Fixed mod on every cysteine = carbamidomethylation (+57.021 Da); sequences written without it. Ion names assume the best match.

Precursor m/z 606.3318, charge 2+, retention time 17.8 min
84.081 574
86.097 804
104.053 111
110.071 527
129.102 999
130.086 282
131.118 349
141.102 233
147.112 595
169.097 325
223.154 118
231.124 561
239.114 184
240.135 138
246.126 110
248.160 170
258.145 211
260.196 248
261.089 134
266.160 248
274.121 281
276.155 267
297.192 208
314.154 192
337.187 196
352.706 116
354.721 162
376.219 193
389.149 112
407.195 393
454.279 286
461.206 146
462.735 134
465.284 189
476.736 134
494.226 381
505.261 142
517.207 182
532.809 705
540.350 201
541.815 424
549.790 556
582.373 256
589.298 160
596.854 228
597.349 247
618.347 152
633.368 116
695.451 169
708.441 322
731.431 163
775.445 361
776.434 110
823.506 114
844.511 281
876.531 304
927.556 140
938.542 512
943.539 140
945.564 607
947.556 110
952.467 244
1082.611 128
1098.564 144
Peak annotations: {"147.11": "y1", "260.20": "y2", "454.28": "y4", "582.37": "y5", "695.45": "y6", "823.51": "y7", "938.54": "y8", "1098.56": "y9", "549.79": "y9(2+)", "274.12": "b2", "389.15": "b3", "517.21": "b4", "952.47": "b8", "476.74": "b8(2+)", "129.10": "y1-H2O", "130.09": "y1-NH3", "246.13": "a2", "84.08": "K-NH3 immonium", "86.10": "L/I immonium", "110.07": "H immonium"}
Best hit: ICDQLKGHLK (high, 99%)
Explained intensity: 41%
Bond coverage: 8 of 9
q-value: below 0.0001
Protein match: Glycerol-3-phosphate dehydrogenase [NAD(+)], cytoplasmic (Gpd1, P13707)
Location: 101-110
Taxon: Mus musculus
Order not shown by the fragments: G7-H8
Probable co-eluting peptide: KHTLIIEGATK, charge 2, m/z 605.86; its peaks: y2 248.16, b2 266.16, y4 376.22, y5 505.26, y6 618.35, y7 731.43, y8 844.51, y9 945.56

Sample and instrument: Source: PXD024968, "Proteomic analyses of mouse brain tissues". Source species: Mus musculus. The protease here was trypsin. The mass spectrometer used was Q Exactive HF, with HCD as the fragmentation method.